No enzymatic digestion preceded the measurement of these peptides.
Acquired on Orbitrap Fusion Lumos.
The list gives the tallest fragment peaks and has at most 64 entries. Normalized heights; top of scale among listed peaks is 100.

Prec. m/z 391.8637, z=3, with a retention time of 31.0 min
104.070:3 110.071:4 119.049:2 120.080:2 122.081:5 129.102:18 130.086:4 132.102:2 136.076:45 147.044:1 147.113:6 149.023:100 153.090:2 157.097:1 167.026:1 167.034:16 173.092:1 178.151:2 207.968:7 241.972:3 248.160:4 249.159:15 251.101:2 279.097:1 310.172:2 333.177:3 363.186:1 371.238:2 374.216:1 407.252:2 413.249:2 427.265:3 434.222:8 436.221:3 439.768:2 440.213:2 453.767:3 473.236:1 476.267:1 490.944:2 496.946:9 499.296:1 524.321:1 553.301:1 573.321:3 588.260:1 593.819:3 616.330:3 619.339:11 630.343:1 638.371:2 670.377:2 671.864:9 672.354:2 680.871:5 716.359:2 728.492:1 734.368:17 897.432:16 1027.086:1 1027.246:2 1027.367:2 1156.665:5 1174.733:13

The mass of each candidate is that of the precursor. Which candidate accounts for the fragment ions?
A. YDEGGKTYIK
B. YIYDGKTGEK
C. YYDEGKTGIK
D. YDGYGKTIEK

B, sequence YIYDGKTGEK. b and y ions matched: 2 for A, 8 for B, 1 for C and 2 for D.

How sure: 99%
Peak identities: imm(Y) (136.076), y1-H2O (129.102), y7 (734.368), y8 (897.432), a2 (249.159), y6 (619.339), y4 (434.222), y1 (147.113), y1-NH3 (130.086), y3 (333.177), b3 (440.213), y7-H2O (716.359), y6^2 (310.172)